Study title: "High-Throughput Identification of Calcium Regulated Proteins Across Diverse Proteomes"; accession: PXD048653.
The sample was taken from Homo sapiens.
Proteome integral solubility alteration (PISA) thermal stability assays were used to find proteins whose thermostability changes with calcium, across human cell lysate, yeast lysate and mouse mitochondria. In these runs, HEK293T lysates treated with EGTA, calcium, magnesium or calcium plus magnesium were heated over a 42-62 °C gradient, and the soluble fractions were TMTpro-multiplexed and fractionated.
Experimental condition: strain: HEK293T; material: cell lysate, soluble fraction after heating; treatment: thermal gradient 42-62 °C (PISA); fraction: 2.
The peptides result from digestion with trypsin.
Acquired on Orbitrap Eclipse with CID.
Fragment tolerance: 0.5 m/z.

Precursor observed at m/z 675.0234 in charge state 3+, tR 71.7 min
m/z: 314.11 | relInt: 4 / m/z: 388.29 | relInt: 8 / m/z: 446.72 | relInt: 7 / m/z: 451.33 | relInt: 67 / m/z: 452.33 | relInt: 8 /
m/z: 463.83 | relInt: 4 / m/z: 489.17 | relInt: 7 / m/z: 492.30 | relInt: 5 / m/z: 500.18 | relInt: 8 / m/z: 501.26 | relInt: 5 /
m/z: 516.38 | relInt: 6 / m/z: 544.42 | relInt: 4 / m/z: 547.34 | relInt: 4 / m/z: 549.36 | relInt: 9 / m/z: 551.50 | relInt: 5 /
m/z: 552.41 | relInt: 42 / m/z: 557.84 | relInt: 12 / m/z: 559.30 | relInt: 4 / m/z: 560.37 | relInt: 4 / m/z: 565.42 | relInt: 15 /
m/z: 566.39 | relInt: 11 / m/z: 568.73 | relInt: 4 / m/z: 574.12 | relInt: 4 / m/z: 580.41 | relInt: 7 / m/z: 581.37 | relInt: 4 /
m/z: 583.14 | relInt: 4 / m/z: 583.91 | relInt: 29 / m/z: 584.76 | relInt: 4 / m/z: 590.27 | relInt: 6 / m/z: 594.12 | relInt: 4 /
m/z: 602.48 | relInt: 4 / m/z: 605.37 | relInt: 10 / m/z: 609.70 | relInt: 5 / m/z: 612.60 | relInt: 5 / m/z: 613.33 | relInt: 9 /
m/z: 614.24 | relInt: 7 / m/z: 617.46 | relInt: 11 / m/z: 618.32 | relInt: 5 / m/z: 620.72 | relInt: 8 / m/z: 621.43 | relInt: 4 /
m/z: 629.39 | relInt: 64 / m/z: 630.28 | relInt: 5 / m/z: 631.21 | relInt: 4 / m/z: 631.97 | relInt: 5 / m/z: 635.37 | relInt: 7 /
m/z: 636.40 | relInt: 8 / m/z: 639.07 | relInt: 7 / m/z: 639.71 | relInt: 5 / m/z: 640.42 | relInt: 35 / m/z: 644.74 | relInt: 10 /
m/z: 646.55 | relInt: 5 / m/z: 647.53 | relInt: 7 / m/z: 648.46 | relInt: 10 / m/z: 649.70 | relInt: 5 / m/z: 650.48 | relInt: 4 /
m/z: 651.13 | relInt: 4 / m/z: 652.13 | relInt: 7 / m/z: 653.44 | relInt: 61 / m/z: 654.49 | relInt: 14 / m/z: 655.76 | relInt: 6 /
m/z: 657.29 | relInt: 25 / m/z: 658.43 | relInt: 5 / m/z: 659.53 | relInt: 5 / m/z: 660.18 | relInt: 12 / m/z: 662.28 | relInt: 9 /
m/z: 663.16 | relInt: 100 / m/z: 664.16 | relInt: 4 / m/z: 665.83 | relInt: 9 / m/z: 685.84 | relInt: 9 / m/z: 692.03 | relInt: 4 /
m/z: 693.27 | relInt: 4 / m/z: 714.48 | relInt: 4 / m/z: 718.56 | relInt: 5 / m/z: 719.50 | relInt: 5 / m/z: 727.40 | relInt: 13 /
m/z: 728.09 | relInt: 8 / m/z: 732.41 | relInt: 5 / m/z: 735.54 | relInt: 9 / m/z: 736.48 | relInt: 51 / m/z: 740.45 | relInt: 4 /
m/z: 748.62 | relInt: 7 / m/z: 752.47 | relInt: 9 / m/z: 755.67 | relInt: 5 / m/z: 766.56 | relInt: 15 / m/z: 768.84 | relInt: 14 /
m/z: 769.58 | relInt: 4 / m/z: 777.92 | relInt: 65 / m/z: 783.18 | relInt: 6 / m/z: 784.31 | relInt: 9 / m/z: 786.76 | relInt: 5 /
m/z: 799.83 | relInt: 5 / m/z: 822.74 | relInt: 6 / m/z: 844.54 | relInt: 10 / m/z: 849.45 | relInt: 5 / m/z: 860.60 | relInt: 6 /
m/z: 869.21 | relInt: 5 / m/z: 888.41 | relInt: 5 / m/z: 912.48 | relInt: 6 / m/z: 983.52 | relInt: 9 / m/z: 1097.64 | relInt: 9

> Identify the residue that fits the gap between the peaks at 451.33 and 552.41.
That is a gap of 101.08, so it matches threonine (T) (residue mass 101.05).

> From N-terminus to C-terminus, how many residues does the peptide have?
A total of 13 residues.

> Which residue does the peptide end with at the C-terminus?
Lysine, written K.

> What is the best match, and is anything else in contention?
1. [TMTpro]-GSGVFC[Carbamidomethyl]ANC[Carbamidomethyl]LTTK[TMTpro] | almost certain

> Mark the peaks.
451.33 = y1; 452.33 = y1 M+1; 549.36 = b8^2; 552.41 = y2; 605.37 = b4; 629.39 = b9^2; 653.44 = y3; 654.49 = y3 M+1; 685.84 = b10^2; 727.40 = b11-H2O^2; 736.48 = b11^2; 752.47 = b5; 766.56 = y4; 777.92 = b12-H2O^2; 912.48 = b6; 983.52 = b7; 1097.64 = b8